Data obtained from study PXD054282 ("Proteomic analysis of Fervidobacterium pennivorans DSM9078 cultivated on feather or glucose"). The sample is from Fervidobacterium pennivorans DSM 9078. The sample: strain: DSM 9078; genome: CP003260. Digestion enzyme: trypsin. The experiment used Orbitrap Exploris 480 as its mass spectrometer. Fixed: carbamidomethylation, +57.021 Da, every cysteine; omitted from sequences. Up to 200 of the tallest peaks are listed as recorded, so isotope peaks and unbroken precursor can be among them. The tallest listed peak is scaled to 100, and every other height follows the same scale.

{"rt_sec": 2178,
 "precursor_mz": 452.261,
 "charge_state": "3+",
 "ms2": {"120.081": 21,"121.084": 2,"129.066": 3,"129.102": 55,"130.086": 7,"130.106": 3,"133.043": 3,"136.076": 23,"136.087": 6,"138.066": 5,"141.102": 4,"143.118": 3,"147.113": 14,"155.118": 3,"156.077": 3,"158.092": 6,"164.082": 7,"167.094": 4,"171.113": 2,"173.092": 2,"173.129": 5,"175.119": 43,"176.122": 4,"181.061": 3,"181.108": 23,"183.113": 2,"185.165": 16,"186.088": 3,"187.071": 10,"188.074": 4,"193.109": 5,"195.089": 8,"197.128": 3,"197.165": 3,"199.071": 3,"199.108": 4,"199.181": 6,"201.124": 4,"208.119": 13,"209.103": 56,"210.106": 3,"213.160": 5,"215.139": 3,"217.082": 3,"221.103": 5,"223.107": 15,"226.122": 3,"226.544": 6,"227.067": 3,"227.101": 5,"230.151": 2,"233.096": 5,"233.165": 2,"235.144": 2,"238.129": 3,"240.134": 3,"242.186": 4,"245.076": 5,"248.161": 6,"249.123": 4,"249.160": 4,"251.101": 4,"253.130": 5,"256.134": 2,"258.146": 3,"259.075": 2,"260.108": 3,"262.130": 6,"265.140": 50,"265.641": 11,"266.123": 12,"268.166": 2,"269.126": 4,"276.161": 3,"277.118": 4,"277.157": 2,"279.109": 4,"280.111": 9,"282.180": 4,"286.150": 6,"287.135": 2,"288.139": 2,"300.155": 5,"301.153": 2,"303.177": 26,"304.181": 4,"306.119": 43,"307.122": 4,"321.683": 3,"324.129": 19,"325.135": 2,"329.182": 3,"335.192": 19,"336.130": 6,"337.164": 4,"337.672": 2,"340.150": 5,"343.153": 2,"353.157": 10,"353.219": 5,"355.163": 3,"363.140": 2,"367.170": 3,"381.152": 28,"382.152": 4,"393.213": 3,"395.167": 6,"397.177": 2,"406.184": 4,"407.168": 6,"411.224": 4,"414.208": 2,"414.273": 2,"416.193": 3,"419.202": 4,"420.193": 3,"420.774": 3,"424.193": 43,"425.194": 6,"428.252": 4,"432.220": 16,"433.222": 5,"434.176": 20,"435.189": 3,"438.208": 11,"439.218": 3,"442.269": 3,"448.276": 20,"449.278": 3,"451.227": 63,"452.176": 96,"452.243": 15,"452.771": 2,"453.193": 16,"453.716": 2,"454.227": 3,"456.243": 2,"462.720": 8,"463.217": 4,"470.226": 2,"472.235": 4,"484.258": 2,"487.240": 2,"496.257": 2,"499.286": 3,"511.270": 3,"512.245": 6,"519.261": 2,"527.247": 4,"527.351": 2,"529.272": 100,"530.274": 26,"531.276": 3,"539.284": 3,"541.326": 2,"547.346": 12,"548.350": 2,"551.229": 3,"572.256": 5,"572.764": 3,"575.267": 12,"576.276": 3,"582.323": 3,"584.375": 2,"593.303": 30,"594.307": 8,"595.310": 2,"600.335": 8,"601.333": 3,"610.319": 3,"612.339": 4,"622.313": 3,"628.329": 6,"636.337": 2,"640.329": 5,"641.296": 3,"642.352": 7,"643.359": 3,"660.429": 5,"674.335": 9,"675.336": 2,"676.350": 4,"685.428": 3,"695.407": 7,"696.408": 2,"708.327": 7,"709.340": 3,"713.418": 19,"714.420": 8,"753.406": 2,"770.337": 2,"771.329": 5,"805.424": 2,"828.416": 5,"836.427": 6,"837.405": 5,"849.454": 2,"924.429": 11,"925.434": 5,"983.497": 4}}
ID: IKATIGELPEQR (very high)
Explained intensity: 24%
Backbone bonds with an ion: 9 of 11
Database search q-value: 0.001
Taxon: Fervidobacterium pennivorans
Neutral mass: 1353.761 Da
Residues whose order the peaks leave open: I1-K2, A3-T4
Peak annotations:
y1-NH3	158.09
y1	175.12
y1+i	176.12
b2	242.19
y4-H2O^2	256.13
y4^2	265.14
y4^2+i	265.64
y2-NH3	286.15
internal IGE	300.16
y2	303.18
y2+i	304.18
y5^2	321.68
internal PEQ	355.16
y3-H2O	414.21
b4	414.27
y3	432.22
y3+i	433.22
y4-NH3	512.25
b5	527.35
y4	529.27
y4+i	530.27
y4+2i	531.28
b11-NH3^2	582.32
b6	584.38
y11-H2O^2	612.34
y5	642.35
y5+i	643.36
a7	685.43
b7-H2O	695.41
b7-H2O+i	696.41
b7	713.42
b7+i	714.42
y7	828.42
Further peaks fit a co-eluting peptide: EDLVISTK, charge 2, m/z 452.75; its peaks: y1 147.11, b2 245.08, y2 248.16, y3 335.19, y4 448.28, y5 547.35, y6 660.43